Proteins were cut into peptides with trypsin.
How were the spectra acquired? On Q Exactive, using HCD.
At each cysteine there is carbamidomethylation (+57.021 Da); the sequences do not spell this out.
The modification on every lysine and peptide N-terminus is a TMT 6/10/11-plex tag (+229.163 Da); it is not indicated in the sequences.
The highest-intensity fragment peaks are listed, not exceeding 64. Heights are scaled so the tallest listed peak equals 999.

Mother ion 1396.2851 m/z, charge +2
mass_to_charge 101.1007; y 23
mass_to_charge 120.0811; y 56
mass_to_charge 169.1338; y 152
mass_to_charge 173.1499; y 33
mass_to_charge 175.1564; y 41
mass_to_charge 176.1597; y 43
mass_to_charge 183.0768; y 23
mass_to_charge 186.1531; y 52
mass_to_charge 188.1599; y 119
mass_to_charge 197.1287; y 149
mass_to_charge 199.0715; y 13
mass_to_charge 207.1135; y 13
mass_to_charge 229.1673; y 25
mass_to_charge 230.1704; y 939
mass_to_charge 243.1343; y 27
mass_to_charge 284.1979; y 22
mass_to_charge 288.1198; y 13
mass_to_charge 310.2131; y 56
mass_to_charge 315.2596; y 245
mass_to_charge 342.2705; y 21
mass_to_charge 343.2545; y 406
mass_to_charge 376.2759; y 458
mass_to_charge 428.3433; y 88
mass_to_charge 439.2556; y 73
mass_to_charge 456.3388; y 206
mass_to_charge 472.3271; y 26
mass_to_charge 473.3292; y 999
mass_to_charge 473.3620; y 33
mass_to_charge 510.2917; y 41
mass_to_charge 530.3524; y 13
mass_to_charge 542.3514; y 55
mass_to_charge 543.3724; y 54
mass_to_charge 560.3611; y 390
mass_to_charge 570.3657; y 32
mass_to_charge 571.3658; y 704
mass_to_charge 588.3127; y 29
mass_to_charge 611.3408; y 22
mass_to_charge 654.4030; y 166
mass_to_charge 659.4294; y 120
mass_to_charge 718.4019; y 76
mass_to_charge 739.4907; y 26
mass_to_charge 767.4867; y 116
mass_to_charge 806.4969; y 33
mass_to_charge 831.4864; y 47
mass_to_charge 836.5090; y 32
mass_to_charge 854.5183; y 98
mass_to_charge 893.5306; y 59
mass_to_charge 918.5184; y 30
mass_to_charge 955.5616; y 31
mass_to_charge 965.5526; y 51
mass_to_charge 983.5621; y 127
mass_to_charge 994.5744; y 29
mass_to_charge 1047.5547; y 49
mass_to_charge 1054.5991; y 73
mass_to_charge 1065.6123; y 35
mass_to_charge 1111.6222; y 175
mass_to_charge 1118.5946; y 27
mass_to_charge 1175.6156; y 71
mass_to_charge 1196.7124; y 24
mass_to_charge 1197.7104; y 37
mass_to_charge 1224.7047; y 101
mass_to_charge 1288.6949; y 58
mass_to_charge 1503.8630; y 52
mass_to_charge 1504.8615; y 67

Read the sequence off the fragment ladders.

The 2+ precursor at m/z 1396.2851 corresponds to a neutral mass of 2790.556 Da.

Start at 19.018 (water plus a proton) and follow the y series from the C-terminus:
y1 376.2759: +357.2581 = K(+229.16)
y2 473.3292: +97.0533 = P
y3 560.3611: +87.0319 = S
y4 659.4294: +99.0683 = V
y5 806.4969: +147.0675 = F
y6 893.5306: +87.0337 = S
y7 994.5744: +101.0438 = T
y8 1065.6123: +71.0379 = A
y 1503.8630: +438.2507 = a gap (residues unknown)
Going from the last y ion to the whole peptide (MH+): 1287.70 = a gap (residues unknown)

Take a proton (1.007) as the start and read the b series from the N-terminus:
b1 343.2545: +342.2472 = L/I with the terminal +229.16
b2 456.3388: +113.0843 = L/I
b3 571.3658: +115.0270 = D
b4 718.4019: +147.0361 = M(+15.99)
b5 831.4864: +113.0845 = L/I
b6 918.5184: +87.0320 = S
b7 1047.5547: +129.0363 = E
b8 1118.5946: +71.0399 = A
b9 1175.6156: +57.0210 = G
b10 1288.6949: +113.0793 = L/I

So far the sequence reads LLDM(ox)LSEAGL(438.2507 Da)ATSFVSPK, with masses in place of the unread parts. L = Leu or Ile.

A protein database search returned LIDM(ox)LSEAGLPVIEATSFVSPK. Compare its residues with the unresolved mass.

Gap 438.2507 -> PVIE (438.248)
Its calculated mass is 2790.549 Da, and the precursor gives 2790.556.

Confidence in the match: almost certain, 99%
Ions assigned: y2 = 473.3292; intact tag = 230.1704; b3 = 571.3658; y1 = 376.2759; b1 = 343.2545; y3 = 560.3611; a1 = 315.2596; b2 = 456.3388; b9-CH4SO = 1111.6222; b4-CH4SO = 654.4030; internal PV-CO = 169.1338; internal PV = 197.1287; b7-CH4SO = 983.5621; y4 = 659.4294; b5-CH4SO = 767.4867; b10-CH4SO = 1224.7047; b6-CH4SO = 854.5183; a2 = 428.3433; b4 = 718.4019; internal PVIE = 439.2556; b8-CH4SO = 1054.5991; b9 = 1175.6156; y12 M+1 = 1504.8615; y6 = 893.5306; b10 = 1288.6949; internal LPV = 310.2131; Imm-F = 120.0811; y3-H2O = 542.3514; a3 = 543.3724; y12 = 1503.8630; b7 = 1047.5547; b5 = 831.4864; internal PVIEA = 510.2917; y8 = 1065.6123; y5 = 806.4969; b6 = 918.5184; y7 = 994.5744; b8 = 1118.5946; internal IE = 243.1343; internal PVIEAT = 611.3408; internal SEA = 288.1198